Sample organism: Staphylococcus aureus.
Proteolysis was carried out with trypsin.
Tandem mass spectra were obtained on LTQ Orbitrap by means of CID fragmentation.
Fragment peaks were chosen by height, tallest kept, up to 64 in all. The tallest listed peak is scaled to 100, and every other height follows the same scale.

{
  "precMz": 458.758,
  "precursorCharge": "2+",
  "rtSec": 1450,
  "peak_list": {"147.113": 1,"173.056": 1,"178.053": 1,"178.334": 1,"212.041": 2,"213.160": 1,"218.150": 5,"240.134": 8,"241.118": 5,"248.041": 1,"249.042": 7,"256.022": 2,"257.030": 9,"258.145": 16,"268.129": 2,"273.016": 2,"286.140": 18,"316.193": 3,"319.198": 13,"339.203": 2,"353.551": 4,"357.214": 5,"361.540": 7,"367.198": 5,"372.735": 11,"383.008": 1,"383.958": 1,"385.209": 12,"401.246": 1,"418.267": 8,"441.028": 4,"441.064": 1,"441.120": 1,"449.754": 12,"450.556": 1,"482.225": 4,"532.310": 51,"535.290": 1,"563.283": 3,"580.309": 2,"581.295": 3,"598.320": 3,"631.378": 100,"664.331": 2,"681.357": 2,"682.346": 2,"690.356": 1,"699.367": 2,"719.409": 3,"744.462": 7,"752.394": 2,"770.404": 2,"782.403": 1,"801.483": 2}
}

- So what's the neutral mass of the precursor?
  The m/z less the proton mass (1.00728), all multiplied by 2, is 915.501 Da.

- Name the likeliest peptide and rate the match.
  N[+0.9840]GIVNVTAK
Confidence: confident

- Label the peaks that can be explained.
  147.113 [y1+]; 173.056 [b2+]; 213.160 [int(IV)]; 218.150 [y2+]; 258.145 [a3+]; 268.129 [b3-H2O+]; 286.140 [b3+]; 316.193 [y6++]; 319.198 [y3+]; 357.214 [a4+]; 367.198 [b4-H2O+]; 372.735 [y7++]; 385.209 [b4+]; 401.246 [y8++]; 418.267 [y4+]; 449.754 [precursor-H2O++]; 482.225 [b5-NH3+]; 532.310 [y5+]; 580.309 [b6-H2O+]; 581.295 [b6-NH3+]; 598.320 [b6+]; 631.378 [y6+]; 681.357 [b7-H2O+]; 682.346 [b7-NH3+]; 699.367 [b7+]; 744.462 [y7+]; 752.394 [b8-H2O+]; 770.404 [b8+]; 801.483 [y8+]

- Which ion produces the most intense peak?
  The signal at m/z 631.378 is annotated y6+: the last 6 residues (VNVTAK), charge 1+.

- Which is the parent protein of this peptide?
  Chaperone protein DnaK (dnaK, P45554), residues 451 to 459; the same sequence is also encoded elsewhere (other genes: 1).

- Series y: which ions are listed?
  y1, y2, y3, y4, y5, y6, y7 and y8.

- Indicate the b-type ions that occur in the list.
  b2, b3, b4, b6, b7 and b8.